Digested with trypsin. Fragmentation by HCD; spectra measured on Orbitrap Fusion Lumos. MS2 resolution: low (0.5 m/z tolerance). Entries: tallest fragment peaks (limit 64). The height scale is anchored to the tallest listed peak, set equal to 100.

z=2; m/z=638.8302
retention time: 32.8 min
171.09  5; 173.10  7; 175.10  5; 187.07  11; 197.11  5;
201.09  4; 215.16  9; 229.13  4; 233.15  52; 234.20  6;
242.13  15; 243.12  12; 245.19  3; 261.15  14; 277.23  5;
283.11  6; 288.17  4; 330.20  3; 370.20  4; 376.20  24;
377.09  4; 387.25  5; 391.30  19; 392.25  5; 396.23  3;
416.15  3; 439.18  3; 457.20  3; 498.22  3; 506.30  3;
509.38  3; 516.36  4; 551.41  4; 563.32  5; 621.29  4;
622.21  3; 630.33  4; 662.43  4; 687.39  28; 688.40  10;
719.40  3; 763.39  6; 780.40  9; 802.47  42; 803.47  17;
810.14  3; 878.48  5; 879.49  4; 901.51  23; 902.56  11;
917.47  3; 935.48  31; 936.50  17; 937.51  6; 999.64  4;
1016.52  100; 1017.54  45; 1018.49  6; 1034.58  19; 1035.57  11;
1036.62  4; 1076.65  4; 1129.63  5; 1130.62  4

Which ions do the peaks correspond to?
175.10 y(1), 288.17 y(2), 387.25 y(3), 516.36 y(4), 687.39 y(6), 802.47 y(7), 901.51 y(8), 1016.52 y(9), 1129.63 y(10), 261.15 b(2), 376.20 b(3), 370.20 y(3)-NH3, 498.22 y(4)-H2O, 457.20 b(4)-H2O, 233.15 a(2), 377.09 b(3) isotope, 688.40 y(6) isotope, 803.47 y(7) isotope, 902.56 y(8) isotope, 1017.54 y(9) isotope, 1130.62 y(10) isotope

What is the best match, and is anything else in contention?
FIDVDGNEVIR, probability 99%

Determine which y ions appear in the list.
y1, y2, y3, y4, y6, y7, y8, y9 and y10.

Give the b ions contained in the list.
b2 and b3.